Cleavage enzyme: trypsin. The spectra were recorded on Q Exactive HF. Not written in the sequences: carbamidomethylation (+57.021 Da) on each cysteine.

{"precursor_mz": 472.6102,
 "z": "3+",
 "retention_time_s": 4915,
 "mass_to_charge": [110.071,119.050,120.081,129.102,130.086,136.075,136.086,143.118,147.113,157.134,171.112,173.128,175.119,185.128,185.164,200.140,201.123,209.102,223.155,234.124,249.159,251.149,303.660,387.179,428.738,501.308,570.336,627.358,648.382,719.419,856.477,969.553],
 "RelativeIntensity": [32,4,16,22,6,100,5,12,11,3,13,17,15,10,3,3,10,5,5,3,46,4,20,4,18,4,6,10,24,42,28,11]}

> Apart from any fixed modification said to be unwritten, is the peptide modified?
No, there is none to report.

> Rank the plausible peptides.
YIAVLHAFNLVR
Posterior probability: 0.99

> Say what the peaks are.
imm(Y) (136.075), a2 (249.159), y6 (719.419), imm(H) (110.071), y7 (856.477), y5 (648.382), y7^2+ (428.738), imm(F) (120.081), y1 (175.119), int. AV (171.112), int. AV-CO (143.118), y8 (969.553), int. IA (185.128), y10^2+ (570.336), int. HA (209.102), int. LH-CO (223.155), int. LH (251.149), y4 (501.308), int. IA-CO (157.134)

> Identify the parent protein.
Putative competence-damage inducible protein (cinA, Q8DRX2), residues 397 to 408.